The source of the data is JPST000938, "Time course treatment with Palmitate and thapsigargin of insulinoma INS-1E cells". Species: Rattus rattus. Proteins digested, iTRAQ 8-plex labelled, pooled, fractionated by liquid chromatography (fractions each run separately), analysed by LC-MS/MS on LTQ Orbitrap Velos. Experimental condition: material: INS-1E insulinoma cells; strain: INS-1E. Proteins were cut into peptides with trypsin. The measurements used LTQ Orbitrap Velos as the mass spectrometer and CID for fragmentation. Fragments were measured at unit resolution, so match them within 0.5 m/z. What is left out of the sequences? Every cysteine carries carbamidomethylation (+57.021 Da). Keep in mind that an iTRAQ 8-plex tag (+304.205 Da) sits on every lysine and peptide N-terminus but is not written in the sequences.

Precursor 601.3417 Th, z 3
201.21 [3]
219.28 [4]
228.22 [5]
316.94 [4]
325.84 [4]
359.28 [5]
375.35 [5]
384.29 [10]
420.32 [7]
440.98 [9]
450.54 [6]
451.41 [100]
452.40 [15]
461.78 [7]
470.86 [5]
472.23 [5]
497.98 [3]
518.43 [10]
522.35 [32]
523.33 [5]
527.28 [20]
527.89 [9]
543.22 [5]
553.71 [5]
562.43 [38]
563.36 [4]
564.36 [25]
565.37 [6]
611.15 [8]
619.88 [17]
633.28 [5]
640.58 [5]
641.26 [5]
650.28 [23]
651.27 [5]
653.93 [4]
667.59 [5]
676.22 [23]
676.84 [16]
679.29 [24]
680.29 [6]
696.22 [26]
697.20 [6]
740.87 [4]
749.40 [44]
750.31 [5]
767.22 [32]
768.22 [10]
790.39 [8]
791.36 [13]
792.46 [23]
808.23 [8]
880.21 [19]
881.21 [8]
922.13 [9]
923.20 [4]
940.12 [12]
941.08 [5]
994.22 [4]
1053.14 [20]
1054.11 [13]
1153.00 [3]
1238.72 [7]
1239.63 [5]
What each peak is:
384.29,b4²⁺
440.98,b5²⁺
451.41,y1
452.40,y1 13C
461.78,y5²⁺
518.43,y6²⁺
562.43,b7²⁺
564.36,y2
565.37,y2 13C
619.88,b8²⁺
676.22,b9²⁺
679.29,y3
680.29,y3 13C
696.22,b3
697.20,b3 13C
749.40,b4-H2O
750.31,b4-H2O 13C
767.22,b4
768.22,b4 13C
790.39,y4-H2O
791.36,y4-NH3
808.23,y4
880.21,b5
881.21,b5 13C
922.13,y5
923.20,y5 13C
994.22,b6
Sequence: DYIALNEDLK
P(correct): 80%
Next best: DYLALNEDLK - 15%